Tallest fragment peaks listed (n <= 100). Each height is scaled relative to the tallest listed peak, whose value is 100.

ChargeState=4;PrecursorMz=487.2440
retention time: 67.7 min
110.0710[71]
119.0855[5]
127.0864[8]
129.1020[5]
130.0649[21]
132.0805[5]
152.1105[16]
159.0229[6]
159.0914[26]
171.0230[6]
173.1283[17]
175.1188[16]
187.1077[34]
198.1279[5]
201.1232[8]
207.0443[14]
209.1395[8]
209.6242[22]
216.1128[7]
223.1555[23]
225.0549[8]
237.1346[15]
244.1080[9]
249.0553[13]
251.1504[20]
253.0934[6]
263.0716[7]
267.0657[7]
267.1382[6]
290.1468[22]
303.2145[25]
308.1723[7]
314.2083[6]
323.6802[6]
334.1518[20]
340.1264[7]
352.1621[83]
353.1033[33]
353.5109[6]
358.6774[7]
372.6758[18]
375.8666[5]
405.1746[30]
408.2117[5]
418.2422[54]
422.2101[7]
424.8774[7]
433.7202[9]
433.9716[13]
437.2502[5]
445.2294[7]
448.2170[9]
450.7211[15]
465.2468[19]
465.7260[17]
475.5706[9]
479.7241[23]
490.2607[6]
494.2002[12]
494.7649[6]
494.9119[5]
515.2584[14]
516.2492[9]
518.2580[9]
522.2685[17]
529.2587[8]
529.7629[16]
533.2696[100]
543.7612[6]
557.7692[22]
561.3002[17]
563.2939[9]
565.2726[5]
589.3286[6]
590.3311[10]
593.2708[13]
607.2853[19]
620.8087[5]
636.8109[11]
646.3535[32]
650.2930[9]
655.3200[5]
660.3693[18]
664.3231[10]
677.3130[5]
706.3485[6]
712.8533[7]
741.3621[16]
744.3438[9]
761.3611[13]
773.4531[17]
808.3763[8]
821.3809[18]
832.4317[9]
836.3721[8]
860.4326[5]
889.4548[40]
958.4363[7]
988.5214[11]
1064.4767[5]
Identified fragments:
  110.0710 immonium H
  129.1020 y1-H2O
  152.1105 y2++
  159.0914 immonium W
  187.1077 a2
  209.1395 internal VH-CO
  209.6242 y3++
  216.1128 internal GW-CO
  223.1555 internal HI-CO
  237.1346 internal VH
  244.1080 internal GW
  251.1504 internal HI
  253.0934 internal DH
  267.1382 y4++
  303.2145 y2
  308.1723 internal HIG
  323.6802 y5++
  334.1518 b3-H2O
  340.1264 internal SDH
  352.1621 b3
  375.8666 y9+++
  408.2117 y6-NH3++
  418.2422 y3
  433.7202 y15++++
  433.9716 y15++++ isotope
  437.2502 a4
  445.2294 y7++
  465.2468 b4
  475.5706 y12+++
  479.7241 b9++
  494.7649 y8++
  515.2584 y4-H2O
  522.2685 b5
  529.2587 b10++
  533.2696 y4
  557.7692 b11++
  563.2939 y9++
  593.2708 internal PSDHVG
  620.8087 y10++
  646.3535 y5
  655.3200 y11-H2O++
  664.3231 y11++
  706.3485 b7
  712.8533 y12++
  741.3621 y13++
  821.3809 b8
  832.4317 y6
  889.4548 y7
  958.4363 b9
  988.5214 y8
Top candidate: DVHIGPSDHVGWLDDRK (very strong, 99%)
Formula: C85H128N26O27
Intensity explained: 62%
Backbone bonds with an ion: 14 of 16
Source protein: Inositol-3-phosphate synthase (ino1, P9WKI1)
Order not shown by the fragments: D1-V2, R16-K17
Likely co-fragmented peptide: SIIVLSEGR, charge 2, m/z 487.29; its peaks: y1 175.1188, b2 201.1232, b3 314.2083, y4 448.2170, y5 561.3002, y6 660.3693, y7 773.4531

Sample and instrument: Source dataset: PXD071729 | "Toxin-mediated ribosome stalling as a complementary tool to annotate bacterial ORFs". Biological source: Mycobacterium tuberculosis H37Rv. Proteins were proteolysed with trypsin. Measured on Orbitrap Eclipse.